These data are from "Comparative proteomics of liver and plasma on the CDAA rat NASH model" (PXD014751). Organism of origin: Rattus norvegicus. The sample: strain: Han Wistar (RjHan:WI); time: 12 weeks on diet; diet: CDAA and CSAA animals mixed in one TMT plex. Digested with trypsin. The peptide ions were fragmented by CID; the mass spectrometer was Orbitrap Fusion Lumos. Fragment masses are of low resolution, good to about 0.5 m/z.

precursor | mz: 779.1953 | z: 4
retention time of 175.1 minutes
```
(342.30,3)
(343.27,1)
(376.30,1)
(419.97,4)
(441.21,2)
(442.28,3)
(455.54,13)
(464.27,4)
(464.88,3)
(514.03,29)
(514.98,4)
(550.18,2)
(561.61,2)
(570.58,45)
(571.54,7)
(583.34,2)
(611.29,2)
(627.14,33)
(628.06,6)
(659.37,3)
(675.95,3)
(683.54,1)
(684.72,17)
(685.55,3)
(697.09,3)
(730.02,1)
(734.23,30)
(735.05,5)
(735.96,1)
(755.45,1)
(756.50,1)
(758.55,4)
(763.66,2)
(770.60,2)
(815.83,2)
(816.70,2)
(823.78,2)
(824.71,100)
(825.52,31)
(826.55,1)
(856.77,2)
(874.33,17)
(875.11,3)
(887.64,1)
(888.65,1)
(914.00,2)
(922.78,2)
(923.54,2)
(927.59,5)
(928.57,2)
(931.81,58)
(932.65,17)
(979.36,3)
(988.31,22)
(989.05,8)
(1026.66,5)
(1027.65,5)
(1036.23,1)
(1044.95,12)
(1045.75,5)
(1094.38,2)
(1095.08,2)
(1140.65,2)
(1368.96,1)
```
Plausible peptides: {"[TMT6plex]-LVGQGATAVLLDVPNSEGETEAK[TMT6plex]K[TMT6plex]": "high"}
Elemental formula: C128[13C]12H236N31[15N]3O44
Precursor error: -2.2 ppm
Matched intensity: 68%
Cleavages seen: 7 of 23
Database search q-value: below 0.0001
Explained peaks:
y11²⁺: 824.71
y13²⁺: 931.81
y14²⁺: 988.31
y14³⁺: 659.37
y15²⁺: 1044.95
y15³⁺: 697.09
b2: 442.28
b8: 927.59
b9: 1026.66
b9²⁺: 514.03
b10²⁺: 570.58
b12²⁺: 684.72
b13²⁺: 734.23
b11²⁺ or b4: 627.14
y12²⁺ or b16-H2O²⁺: 874.33
b8 isotope: 928.57